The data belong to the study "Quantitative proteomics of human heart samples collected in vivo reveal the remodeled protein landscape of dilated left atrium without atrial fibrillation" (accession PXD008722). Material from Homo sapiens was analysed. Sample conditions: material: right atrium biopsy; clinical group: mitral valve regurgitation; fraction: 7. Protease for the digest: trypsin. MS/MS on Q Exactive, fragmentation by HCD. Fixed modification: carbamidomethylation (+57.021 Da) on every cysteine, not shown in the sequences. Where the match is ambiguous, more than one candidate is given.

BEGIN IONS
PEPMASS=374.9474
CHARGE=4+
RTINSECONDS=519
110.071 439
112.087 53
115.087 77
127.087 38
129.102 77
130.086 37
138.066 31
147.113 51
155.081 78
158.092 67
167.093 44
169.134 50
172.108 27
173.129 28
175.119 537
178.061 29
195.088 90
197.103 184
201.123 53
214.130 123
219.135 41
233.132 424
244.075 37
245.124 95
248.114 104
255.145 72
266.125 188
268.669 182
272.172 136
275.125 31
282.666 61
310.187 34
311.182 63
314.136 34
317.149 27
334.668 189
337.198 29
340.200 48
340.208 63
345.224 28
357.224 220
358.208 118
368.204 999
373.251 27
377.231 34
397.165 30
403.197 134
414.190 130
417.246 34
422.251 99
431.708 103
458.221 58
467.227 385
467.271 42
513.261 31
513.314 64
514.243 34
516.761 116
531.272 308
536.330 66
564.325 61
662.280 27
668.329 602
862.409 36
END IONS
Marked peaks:
  110.071 imm. H
  112.087 imm. R-NH3
  127.087 int PG-CO
  155.081 int PG
  158.092 y(1)-NH3
  167.093 int GH-CO
  175.119 y(1)
  195.088 int GH
  197.103 b(2)-NH3
  214.130 b(2)
  233.132 b(5) 2+
  255.145 y(2)-NH3
  266.125 int HQ
  272.172 y(2)
  275.125 int HH
  282.666 b(6) 2+
  311.182 b(3)
  334.668 y(5) 2+
  340.208 a(4)
  368.204 b(4)
  397.165 int HQM
  403.197 y(6) 2+
  431.708 y(7) 2+
  467.227 y(8) 2+
  513.261 y(4)-H2O
  514.243 y(4)-NH3
  516.761 y(9) 2+
  531.272 y(4)
  536.330 a(6)
  564.325 b(6)
  668.329 y(5)
  862.409 y(7)
Top candidate: GRPGPVAGHHQMPR [secure]
Modifications: none | Formula: C63H101N25O16S | Intensity explained: 75% | Backbone bonds with an ion: 11 of 13 | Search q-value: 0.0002 | Protein match: Protein transport protein Sec31A (SEC31A, O94979) | Protein positions: 812-825 | Taxon: Homo sapiens